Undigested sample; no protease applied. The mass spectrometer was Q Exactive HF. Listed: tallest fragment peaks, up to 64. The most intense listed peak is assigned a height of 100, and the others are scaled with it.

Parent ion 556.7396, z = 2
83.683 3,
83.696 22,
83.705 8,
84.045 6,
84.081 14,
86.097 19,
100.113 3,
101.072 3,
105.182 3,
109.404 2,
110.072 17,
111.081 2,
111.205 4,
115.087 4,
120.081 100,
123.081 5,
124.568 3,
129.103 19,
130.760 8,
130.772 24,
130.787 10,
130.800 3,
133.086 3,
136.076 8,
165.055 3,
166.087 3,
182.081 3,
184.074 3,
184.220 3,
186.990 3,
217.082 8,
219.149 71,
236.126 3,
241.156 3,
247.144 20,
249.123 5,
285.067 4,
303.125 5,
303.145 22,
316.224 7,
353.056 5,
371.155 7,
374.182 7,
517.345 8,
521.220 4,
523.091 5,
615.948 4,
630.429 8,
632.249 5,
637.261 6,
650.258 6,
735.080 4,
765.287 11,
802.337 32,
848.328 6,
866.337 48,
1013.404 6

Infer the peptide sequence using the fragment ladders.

The 2+ precursor at m/z 556.7396 corresponds to a neutral mass of 1111.465 Da.

y ions read from the C-terminal end; the starting point is water plus a proton (19.018):
y1 166.087: +147.069 = F
y2 303.145: +137.058 = H
y3 374.182: +71.037 = A
y4 521.220: +147.038 = M(+15.99)
y5 650.258: +129.038 = E
y6 765.287: +115.029 = D
y7 866.337: +101.050 = T
y8 1013.404: +147.067 = F
From the last y ion to the intact peptide (MH+): 99.07 = V

Calculated mass 1111.464 Da; matched peptide VFTDEM[+15.9949]AHF.

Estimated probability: 0.99
Interpreted peaks:
- 84.045: Imm-E-H2O
- 110.072: Imm-H
- 120.081: Imm-F
- 166.087: y1
- 217.082: internal-TD
- 219.149: a2
- 247.144: b2
- 249.123: internal-FT
- 303.145: y2
- 374.182: y3
- 521.220: y4
- 632.249: y5-H2O
- 650.258: y5
- 765.287: y6
- 802.337: y7-CH4SO
- 848.328: y7-H2O
- 866.337: y7
- 1013.404: y8